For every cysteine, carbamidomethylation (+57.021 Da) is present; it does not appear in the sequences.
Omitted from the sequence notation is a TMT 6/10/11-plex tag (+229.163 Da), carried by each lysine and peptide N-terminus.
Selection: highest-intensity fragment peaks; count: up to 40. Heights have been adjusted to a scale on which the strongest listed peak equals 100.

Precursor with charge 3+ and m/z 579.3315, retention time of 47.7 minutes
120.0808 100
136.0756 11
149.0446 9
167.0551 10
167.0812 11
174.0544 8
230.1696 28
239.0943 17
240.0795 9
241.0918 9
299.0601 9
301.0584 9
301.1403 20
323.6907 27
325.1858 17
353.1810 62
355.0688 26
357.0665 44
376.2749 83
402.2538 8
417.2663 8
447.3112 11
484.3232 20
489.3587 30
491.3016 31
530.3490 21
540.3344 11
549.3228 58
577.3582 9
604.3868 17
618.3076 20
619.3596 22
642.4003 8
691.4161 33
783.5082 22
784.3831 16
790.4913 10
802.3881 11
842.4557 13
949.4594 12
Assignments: [(376.2749, "y1"), (491.3016, "y2"), (619.3596, "y3"), (402.2538, "b2"), (549.3228, "b3"), (120.0808, "imm F"), (230.1696, "whole tag")]
Proposed sequence: ATFPPFNLQDK [very high]
Modifications: only the fixed ones; Chemical formula: C76[13C]8H128N16[15N]2O21; Calculated monoisotopic mass: 1734.9711 Da; Share of listed intensity explained: 37%; Cleavages seen: 5 of 10; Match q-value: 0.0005; Stretches of unproven order: A1-T2, P4-L8

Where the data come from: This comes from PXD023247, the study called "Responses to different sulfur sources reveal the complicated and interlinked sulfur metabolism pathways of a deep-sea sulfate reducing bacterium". The origin of the sample is Oceanidesulfovibrio marinus. The sample: run type: fraction series; strain: CS1; material: cells. Proteolysis: trypsin. Fragment spectra were generated by HCD and measured on Q Exactive Plus.